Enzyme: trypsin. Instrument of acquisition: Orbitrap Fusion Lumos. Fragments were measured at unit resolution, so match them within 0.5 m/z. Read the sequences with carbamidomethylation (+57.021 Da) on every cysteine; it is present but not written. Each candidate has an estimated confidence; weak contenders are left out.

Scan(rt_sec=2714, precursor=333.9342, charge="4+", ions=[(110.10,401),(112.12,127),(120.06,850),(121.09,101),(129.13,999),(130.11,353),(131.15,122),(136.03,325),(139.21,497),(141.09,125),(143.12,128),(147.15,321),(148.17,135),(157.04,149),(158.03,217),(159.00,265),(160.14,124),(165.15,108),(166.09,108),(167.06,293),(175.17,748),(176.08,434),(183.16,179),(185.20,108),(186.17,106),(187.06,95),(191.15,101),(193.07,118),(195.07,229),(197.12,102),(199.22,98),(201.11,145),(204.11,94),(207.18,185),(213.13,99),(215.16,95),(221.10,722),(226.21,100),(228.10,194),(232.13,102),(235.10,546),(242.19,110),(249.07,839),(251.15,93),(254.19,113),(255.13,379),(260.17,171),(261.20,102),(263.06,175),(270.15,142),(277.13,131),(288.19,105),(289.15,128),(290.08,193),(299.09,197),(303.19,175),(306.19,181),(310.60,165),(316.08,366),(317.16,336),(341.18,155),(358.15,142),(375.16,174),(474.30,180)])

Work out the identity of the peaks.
{"129.13": "y1-H2O+", "120.06": "imm(F)", "147.15": "y1+", "375.16": "y3+", "260.17": "y2+", "215.16": "a3+"}

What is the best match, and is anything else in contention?
KGGDIKDFPDLK (prob. 0.98)

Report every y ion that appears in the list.
y1, y2 and y3.

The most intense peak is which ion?
For m/z 129.13, the assignment is y1-H2O+: the last residue (K), charge 1+ after loss of water.